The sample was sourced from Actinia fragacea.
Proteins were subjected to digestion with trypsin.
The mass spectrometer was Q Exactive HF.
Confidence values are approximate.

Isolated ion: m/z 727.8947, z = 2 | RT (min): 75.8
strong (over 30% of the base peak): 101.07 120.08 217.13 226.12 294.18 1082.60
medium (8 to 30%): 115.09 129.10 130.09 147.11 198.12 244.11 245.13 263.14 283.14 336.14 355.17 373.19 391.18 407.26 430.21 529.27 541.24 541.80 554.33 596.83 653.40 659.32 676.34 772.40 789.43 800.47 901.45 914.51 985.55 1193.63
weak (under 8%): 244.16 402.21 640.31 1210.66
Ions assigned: 147.11 y1; 294.18 y2; 407.26 y3; 554.33 y4; 653.40 y5; 800.47 y6; 914.51 y7; 985.55 y8; 1082.60 y9; 541.80 y9^2; 1210.66 y10; 245.13 b2; 373.19 b3; 901.45 b8; 129.10 y1-H2O; 130.09 y1-NH3; 1193.63 y10-NH3; 355.17 b3-H2O; 217.13 a2; 198.12 internal-PQ-CO; 226.12 internal-PQ; 283.14 internal-PAN; 430.21 internal-PANF; 529.27 internal-PANFV; 676.34 internal-PANFVF; 101.07 immonium Q; 120.08 immonium F
Interpretation: FPQPANFVFLFK
Est. probability: 99%
Other candidates: none
Modifications: none | Intensity explained: 82% | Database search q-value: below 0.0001 | Protein: Spermatogenesis-associated protein 20-like (LOC116302051, A0A6P8IKZ6)